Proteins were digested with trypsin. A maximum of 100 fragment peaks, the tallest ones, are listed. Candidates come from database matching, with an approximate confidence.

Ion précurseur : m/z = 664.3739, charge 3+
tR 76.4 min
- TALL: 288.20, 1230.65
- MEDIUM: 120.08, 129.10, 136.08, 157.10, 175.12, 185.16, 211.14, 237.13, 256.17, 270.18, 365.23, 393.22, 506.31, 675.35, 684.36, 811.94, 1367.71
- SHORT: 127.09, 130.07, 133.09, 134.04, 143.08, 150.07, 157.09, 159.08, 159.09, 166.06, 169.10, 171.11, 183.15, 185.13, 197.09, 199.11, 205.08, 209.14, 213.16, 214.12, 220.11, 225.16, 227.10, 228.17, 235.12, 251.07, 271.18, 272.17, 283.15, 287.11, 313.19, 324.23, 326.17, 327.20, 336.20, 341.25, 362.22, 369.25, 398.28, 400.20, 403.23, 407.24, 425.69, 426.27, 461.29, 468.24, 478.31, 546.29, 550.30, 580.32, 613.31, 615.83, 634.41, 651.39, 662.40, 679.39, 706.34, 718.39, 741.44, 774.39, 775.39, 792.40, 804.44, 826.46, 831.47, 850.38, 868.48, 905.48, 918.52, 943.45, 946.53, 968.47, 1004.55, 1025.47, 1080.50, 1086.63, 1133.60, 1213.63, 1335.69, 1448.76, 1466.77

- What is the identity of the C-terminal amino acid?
  R, arginine.

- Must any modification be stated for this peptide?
  No, none to report.

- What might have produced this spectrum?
  VGVLGVVHPEVLQNFDLR
Conf.: 0.99

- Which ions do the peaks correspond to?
  1230.65	y10+
288.20	y2+
256.17	b3+
157.10	b2+
120.08	Imm-F
393.22	internal-GVVH
237.13	internal-VH
1367.71	y11+
129.10	a2+
270.18	internal-GVL
175.12	y1+
675.35	y11-H2O++
811.94	y14++
185.16	internal-VL-CO
684.36	y11++
905.48	y7+
792.40	y6+
1004.55	y8+
1133.60	y9+
868.48	y15++
209.14	internal-VH-CO
235.12	internal-HP
946.53	y17++
426.27	b5+
615.83	y10++
398.28	a5+
341.25	a4+
327.20	internal-GVLG
369.25	b4+
1213.63	y10-NH3+
271.18	y2-NH3+
326.17	internal-PEV
227.10	internal-PE
1466.77	y12+
336.20	internal-VVH
213.16	internal-VL
171.11	internal-LG
550.30	y4+
228.17	a3+
403.23	y3+
199.11	internal-PE-CO
1448.76	y12-H2O+
774.39	y6-H2O+
1086.63	b11+

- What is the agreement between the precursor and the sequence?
  Theoretical m/z = 664.3739, thus error = -0.1 ppm.

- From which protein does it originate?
  phenylalanine--tRNA ligase (PTSG_03638, F2U661, Salpingoeca rosetta), residues 570 to 587.

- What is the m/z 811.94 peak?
  The ion observed at m/z 811.94 is y14++. It represents the last 14 residues (GVVHPEVLQNFDLR), charge 2+.